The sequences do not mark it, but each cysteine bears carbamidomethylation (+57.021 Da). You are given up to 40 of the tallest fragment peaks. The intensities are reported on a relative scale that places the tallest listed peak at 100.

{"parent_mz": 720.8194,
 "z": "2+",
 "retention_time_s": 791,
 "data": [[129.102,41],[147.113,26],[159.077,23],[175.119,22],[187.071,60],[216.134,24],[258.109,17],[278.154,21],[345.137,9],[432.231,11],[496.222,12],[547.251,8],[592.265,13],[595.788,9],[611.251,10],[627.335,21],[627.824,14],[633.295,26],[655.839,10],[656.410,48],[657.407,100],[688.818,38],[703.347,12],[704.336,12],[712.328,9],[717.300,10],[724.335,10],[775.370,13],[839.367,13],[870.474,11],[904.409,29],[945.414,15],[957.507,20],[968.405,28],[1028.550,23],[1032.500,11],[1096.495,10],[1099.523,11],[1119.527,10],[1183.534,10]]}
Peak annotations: 147.113 -> y1 +K, 278.154 -> y2 +M, 496.222 -> y4 +M(+15.99)A, 611.251 -> y5 +D, 724.335 -> y6 +I, 839.367 -> y7 +D, 968.405 -> y8 +E, 1096.495 -> y9 +K, 1183.534 -> y10 +S, 592.265 -> y10++, 187.071 -> b2 +GE, 258.109 -> b3 +A, 345.137 -> b4 +S, 717.300 -> b7 +KED, 945.414 -> b9 +ID, 129.102 -> y1-H2O, 547.251 -> y5-CH4SO, 904.409 -> y8-CH4SO, 1032.500 -> y9-CH4SO, 1119.527 -> y10-CH4SO, 159.077 -> a2, 688.818 -> prec-CH4SO++
Rank 1: GEASKEDIDM(+15.99)AMK, 85% / GEASKEDIDMAM(+15.99)K, 10%
These differ only in where the modification sits.
Modifications: oxidation on M10
Molecular formula: C57H97N15O24S2
Share of listed intensity explained: 52%
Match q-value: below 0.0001
Species: Bos taurus
Observed mass: 1439.624 Da

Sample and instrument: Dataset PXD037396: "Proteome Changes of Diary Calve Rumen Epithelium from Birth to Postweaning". Sample origin: Bos taurus. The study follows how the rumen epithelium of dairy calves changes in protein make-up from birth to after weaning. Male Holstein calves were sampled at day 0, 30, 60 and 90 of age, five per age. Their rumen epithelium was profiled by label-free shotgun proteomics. Sample details: strain: Holstein; material: rumen epithelium. The enzyme used for digestion was trypsin. Which instrument and fragmentation? Q Exactive HF and HCD.